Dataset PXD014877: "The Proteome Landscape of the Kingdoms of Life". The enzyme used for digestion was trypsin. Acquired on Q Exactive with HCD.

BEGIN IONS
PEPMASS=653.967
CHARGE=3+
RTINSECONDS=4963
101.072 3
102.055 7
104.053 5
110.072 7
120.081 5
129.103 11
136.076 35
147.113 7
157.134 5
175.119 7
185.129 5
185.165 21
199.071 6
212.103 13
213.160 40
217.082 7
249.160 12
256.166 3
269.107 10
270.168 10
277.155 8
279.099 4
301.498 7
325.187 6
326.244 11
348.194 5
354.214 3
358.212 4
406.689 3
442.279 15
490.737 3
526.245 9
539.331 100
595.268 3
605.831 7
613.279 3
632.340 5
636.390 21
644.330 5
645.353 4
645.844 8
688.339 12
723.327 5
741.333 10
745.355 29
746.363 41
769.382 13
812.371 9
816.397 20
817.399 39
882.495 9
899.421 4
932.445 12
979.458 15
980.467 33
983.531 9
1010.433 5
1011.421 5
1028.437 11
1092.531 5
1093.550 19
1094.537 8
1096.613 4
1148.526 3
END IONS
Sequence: MHSGISQASEYDDPPGLR (99%)
Modifications: none
Molecular formula: C82H126N24O30S
Matched intensity: 37%
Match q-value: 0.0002
Peptide ends: one end was not made by the enzyme
Residues the ladder does not order: M1-H2, S3-I5, S9-E10, P15-L17
Interpreted peaks:
m/z 175.119: y1
m/z 442.279: y4
m/z 539.331: y5
m/z 270.168: y5²⁺
m/z 769.382: y7
m/z 932.445: y8
m/z 1148.526: y10
m/z 269.107: b2
m/z 526.245: b5
m/z 613.279: b6
m/z 741.333: b7
m/z 812.371: b8
m/z 406.689: b8²⁺
m/z 1028.437: b10
m/z 595.268: b6-H2O
m/z 723.327: b7-H2O
m/z 1010.433: b10-H2O
m/z 1011.421: b10-NH3
m/z 101.072: Imm-Q
m/z 102.055: Imm-E
m/z 104.053: Imm-M
m/z 110.072: Imm-H
m/z 136.076: Imm-Y